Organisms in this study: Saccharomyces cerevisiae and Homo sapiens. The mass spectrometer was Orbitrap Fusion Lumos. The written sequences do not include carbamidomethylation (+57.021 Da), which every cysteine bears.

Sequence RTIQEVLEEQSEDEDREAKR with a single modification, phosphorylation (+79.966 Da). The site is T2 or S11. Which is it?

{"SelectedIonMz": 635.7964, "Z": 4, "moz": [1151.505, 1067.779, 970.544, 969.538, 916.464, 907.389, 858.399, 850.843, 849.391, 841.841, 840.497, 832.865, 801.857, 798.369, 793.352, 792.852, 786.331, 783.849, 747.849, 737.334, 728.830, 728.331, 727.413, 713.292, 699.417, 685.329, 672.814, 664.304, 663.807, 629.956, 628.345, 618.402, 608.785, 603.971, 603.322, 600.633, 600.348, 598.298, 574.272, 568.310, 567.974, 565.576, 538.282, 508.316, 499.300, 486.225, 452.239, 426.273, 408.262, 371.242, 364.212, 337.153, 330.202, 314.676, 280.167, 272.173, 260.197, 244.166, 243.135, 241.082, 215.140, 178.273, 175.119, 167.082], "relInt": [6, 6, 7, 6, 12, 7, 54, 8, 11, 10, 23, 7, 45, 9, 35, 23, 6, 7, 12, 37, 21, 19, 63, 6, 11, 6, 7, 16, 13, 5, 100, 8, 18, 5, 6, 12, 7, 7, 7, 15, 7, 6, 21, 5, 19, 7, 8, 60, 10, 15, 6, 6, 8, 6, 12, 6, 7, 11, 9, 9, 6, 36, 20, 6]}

The modification is assigned to S11: RTIQEVLEEQS[Phospho]EDEDREAKR. Placement on S11 fits b_5 at 628.345, b_6 at 727.413 and b_7 at 840.497; placement on T2 does not.

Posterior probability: 0.99
Ions assigned:
- y_1 +R, 175.119
- y_5++, 330.202
- y_7++ +ED, 452.239
- y_9++ +ED, 574.272
- y_12++ +EQS[Phospho], 786.331
- y_13++ +E, 850.843
- y_14++ +L, 907.389
- b_3 +RTI, 371.242
- b_4 +Q, 499.300
- b_5 +E, 628.345
- b_5++, 314.676
- b_6 +V, 727.413
- b_6++, 364.212
- b_7 +L, 840.497
- b_8 +E, 969.538
- y_10-H3PO4++, 608.785
- y_11-H3PO4++, 672.814
- y_11-NH3++, 713.292
- y_12-H3PO4++, 737.334
- y_13-H3PO4++, 801.857
- y_13-H2O++, 841.841
- y_14-H3PO4++, 858.399
- a_5, 600.348
- a_6, 699.417
- internal TI, 215.140
- internal LE, 243.135
- b_8 isotope, 970.544